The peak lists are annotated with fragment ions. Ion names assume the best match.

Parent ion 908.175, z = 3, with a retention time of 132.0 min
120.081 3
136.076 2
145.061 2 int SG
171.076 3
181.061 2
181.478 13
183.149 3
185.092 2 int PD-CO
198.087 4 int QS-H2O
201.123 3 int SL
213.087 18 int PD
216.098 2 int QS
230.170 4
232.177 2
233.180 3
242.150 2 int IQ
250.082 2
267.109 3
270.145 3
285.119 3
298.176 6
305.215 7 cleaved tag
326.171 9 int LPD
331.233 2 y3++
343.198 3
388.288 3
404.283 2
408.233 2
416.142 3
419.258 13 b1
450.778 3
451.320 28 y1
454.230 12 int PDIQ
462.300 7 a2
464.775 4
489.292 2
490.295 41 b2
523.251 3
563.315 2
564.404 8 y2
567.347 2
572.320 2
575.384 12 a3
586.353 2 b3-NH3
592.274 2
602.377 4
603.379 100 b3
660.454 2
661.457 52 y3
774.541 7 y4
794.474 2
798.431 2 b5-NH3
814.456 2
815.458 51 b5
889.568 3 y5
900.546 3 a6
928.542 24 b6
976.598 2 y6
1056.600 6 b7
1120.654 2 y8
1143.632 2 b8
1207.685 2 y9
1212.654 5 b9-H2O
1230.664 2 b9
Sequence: (tmtpro)-NALPDIQSSLATSGSSDLPLK(tmtpro) (very high, 99%)
Theoretical neutral mass: 2721.5046 Da
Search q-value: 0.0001
Observed mass: 2721.503 Da

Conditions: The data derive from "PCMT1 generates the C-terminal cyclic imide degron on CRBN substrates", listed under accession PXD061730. The study's record names Homo sapiens and Mus musculus. Experimental condition: run type: fraction series; material: hippocampus; tmt channels: wild type and Crbn knockout mice (4 each); fraction: 14. Digest: trypsin. Acquisition details: instrument Orbitrap Eclipse, fragmentation HCD.